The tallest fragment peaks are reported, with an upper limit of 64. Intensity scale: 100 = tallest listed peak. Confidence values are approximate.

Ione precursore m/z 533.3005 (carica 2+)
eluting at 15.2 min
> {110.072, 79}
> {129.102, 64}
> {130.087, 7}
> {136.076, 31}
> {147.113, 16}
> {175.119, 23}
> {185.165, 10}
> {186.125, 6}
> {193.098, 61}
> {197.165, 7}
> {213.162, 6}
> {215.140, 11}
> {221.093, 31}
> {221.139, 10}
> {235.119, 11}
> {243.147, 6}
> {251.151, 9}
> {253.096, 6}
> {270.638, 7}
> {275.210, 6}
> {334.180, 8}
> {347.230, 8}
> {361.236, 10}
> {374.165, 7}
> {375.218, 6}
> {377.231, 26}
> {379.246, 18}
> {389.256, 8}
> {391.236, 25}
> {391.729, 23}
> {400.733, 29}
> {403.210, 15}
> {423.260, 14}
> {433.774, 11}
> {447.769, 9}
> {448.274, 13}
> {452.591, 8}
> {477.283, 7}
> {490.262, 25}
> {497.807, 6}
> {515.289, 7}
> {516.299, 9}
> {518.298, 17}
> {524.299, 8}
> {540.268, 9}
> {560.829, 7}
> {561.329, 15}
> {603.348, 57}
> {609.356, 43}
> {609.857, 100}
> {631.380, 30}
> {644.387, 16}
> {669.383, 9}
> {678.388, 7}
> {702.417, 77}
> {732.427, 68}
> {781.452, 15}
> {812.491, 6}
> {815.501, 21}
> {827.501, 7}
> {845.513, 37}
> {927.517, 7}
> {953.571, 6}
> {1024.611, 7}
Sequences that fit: {"GYLTLENKK": 0.99}
Theoretical neutral mass: 1064.5866 Da | Precursor mass error: -0.2 ppm | Matched intensity: 33% | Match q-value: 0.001 | Protein match: Methionine--tRNA ligase (metG, Q6M0E5) | Taxon: Methanococcus maripaludis | Precursor neutral mass: 1064.586 Da | Residues whose order the peaks leave open: G1-Y2
Explained peaks: y1-H2O+ (129.102) | y1-NH3+ (130.087) | imm(Y) (136.076) | y1+ (147.113) | a2+ (193.098) | b2+ (221.093) | y2+ (275.210) | b3+ (334.180) | y3+ (389.256) | y7++ (423.260) | y4+ (518.298) | parent-H2O++ (524.299) | y5+ (631.380) | y6+ (732.427) | y7-H2O+ (827.501) | y7+ (845.513)

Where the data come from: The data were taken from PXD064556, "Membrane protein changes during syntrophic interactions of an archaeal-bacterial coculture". Species listed for the study: Nitratidesulfovibrio vulgaris str. Hildenborough and Methanococcus maripaludis S2. The sample: treatment: monoculture; material: whole cells; medium: CCMA medium, anaerobic, 37 °C; time: stationary phase. The proteins were cleaved with trypsin. MS instrument: Orbitrap Exploris 480 | fragmentation: HCD.